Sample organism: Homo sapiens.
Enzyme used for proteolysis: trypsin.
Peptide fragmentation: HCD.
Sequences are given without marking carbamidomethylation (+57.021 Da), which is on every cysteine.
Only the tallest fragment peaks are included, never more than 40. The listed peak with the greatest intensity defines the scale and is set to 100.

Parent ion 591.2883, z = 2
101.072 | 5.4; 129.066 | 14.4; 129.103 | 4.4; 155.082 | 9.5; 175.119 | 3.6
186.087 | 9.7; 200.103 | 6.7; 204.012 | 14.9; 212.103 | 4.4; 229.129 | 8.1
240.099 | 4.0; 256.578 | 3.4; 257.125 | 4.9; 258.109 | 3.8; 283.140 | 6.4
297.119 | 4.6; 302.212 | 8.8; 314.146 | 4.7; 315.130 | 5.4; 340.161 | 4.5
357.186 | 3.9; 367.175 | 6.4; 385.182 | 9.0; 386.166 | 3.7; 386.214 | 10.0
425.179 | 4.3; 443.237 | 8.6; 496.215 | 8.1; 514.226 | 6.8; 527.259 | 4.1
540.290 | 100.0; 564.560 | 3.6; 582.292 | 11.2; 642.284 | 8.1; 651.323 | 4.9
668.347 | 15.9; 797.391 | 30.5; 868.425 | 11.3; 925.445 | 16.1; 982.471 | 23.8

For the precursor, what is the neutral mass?
1180.562 Da, calculated as (m/z − 1.00728) × 2.

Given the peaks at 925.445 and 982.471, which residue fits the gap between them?
A residue mass of 57.021, that of glycine (G), matches the observed gap of 57.026.

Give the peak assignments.
mz,ion
175.119,y1
386.214,y4
443.237,y5
540.290,y6
668.347,y7
797.391,y8
868.425,y9
925.445,y10
982.471,y11
527.259,y12++
129.066,b2
200.103,b3
257.125,b4
314.146,b5
385.182,b6
514.226,b7
642.284,b8
651.323,y7-NH3
367.175,b6-H2O
496.215,b7-H2O
101.072,a2
229.129,a4
357.186,a6
155.082,internal PG
186.087,internal AGG
212.103,internal GPG
240.099,internal EQ-H2O
258.109,internal EQ
283.140,internal QPG
315.130,internal GGAE
386.166,internal GAEQ

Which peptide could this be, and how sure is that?
1. GAAGGAEQPGPGGR | firm

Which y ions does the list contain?
y1, y4, y5, y6, y7, y8, y9, y10, y11 and y12.

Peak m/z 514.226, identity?
The m/z 514.226 peak is b7, meaning the first 7 residues (GAAGGAE), charge 1+.

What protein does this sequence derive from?
Ethanolamine-phosphate cytidylyltransferase (PCYT2, Q99447), residues 7 to 20.